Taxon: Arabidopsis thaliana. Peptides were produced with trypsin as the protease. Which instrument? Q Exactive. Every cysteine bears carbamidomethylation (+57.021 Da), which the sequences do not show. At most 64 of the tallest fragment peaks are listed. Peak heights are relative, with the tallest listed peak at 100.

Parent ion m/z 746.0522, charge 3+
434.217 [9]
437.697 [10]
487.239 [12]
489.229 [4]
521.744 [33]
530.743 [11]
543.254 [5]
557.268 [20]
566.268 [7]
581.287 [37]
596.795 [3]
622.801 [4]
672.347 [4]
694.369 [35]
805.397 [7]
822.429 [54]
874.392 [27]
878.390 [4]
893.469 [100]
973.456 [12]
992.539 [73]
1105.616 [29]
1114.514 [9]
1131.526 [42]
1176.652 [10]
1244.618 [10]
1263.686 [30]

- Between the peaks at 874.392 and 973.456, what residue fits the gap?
  Observed difference: 99.064. Matching residue: valine (V). Residue mass: 99.068.

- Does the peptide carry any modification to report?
  No, none to report.

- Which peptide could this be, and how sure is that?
  DSGKTEQQVSALVAQIFQMR (confidence 99%)

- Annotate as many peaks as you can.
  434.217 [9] [y3]
437.697 [10] [b8 2+]
487.239 [12] [b9 2+]
489.229 [4] [b5]
521.744 [33] [b10-H2O 2+]
530.743 [11] [b10 2+]
543.254 [5] [?]
557.268 [20] [b11-H2O 2+]
566.268 [7] [b11 2+]
581.287 [37] [y4]
596.795 [3] [?]
622.801 [4] [b12 2+]
672.347 [4] [b13 2+]
694.369 [35] [y5]
805.397 [7] [y6-NH3]
822.429 [54] [y6]
874.392 [27] [b8]
878.390 [4] [?]
893.469 [100] [y7]
973.456 [12] [b9]
992.539 [73] [y8]
1105.616 [29] [y9]
1114.514 [9] [b11-NH3]
1131.526 [42] [b11]
1176.652 [10] [y10]
1244.618 [10] [b12]
1263.686 [30] [y11]

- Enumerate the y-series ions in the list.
  y3, y4, y5, y6, y7, y8, y9, y10 and y11.

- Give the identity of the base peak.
  The peak at m/z 893.469 is the ion y7, which here means the last 7 residues (AQIFQMR), charge 1+.